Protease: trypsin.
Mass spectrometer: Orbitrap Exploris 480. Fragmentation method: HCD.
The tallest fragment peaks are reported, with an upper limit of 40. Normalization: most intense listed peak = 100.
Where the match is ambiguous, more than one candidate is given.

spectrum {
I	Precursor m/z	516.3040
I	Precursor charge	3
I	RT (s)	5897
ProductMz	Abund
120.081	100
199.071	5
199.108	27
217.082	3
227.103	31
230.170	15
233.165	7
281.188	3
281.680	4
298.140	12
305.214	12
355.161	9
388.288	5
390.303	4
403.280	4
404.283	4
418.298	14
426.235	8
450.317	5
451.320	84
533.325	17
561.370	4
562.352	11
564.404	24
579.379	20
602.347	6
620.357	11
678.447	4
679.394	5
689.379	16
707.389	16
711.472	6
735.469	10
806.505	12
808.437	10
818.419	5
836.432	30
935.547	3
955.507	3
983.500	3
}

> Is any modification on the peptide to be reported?
Yes. To report: a TMTpro tag on the N-terminus and a TMTpro tag on K8.

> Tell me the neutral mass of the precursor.
Applying (m/z − 1.00728) × 3 yields 1545.890 Da.

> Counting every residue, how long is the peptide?
It has 8 residues.

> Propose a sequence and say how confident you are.
[TMTpro]-LDSSEFLK[TMTpro]
Estimated probability: 0.99

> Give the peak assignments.
m/z 120.08: immonium F
m/z 199.07: int. SE-H2O
m/z 217.08: int. SE
m/z 305.21: tag ion
m/z 390.30: a(1)+
m/z 418.30: b(1)+
m/z 451.32: y(1)+
m/z 533.33: b(2)+
m/z 564.40: y(2)+
m/z 602.35: b(3)-H2O+
m/z 620.36: b(3)+
m/z 679.39: a(4)+
m/z 689.38: b(4)-H2O+
m/z 707.39: b(4)+
m/z 711.47: y(3)+
m/z 808.44: a(5)+
m/z 818.42: b(5)-H2O+
m/z 836.43: b(5)+
m/z 955.51: a(6)+
m/z 983.50: b(6)+

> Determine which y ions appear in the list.
y1, y2 and y3.

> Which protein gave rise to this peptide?
Follistatin-related protein 1 (FSTL1, Q12841), residues 163 to 170.